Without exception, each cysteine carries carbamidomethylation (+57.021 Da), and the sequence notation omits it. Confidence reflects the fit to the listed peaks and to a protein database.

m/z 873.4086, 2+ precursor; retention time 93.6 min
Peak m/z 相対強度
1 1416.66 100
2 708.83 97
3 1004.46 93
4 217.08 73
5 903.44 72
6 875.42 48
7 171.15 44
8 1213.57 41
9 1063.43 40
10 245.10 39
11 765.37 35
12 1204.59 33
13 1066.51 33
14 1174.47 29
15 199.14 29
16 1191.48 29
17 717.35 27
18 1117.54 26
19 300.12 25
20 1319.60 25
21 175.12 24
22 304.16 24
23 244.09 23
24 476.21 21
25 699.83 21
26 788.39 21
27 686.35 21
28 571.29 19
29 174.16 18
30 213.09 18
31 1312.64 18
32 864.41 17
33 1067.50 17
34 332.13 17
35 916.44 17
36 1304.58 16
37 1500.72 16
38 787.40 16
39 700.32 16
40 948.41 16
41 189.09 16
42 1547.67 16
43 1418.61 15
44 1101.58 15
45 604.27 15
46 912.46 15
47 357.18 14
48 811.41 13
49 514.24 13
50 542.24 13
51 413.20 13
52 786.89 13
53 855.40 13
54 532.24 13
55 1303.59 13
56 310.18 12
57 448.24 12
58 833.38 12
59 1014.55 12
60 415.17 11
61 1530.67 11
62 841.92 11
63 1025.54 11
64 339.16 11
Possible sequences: {"SELPDSIESALQGDER": "99%"}
PTMs: none
Formula: C71H116N20O31
Mass error: -5.1 ppm
Intensity explained: 49%
Backbone bonds with an ion: 13 of 15
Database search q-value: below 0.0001
Order not fixed by the main ion series: S1-E2, G13-D14
Fragment annotation: 1416.66 [y13] | 708.83 [y13++] | 1004.46 [y9] | 217.08 [b2] | 875.42 [y8] | 765.37 [y14++] | 1204.59 [y11] | 717.35 [y6] | 1117.54 [y10] | 300.12 [internal PDS] | 1319.60 [y12] | 175.12 [y1] | 304.16 [y2] | 476.21 [y4] | 699.83 [y13-H2O++] | 788.39 [y7] | 213.09 [internal PD] | 864.41 [precursor-H2O++] | 700.32 [y6-NH3] | 189.09 [a2] | 604.27 [y5] | 542.24 [b5] | 413.20 [internal LPDS]
Further peaks fit a co-eluting peptide: VVENLQDDFDFNYK [z=2] - 199.14 [b2] | 310.18 [y2] | 571.29 [y4] | 833.38 [y6] | 948.41 [y7] | 1063.43 [y8] | 1304.58 [y10] | 1547.67 [y12]

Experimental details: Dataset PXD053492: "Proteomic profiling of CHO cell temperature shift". Material from Cricetulus griseus was analysed. Sample details: strain: CHO-K1 (monoclonal antibody producing); material: cells; medium: SFM-II; treatment: 37 °C (no shift). The proteins underwent trypsin digestion. Fragment spectra were generated by HCD and measured on Orbitrap Eclipse.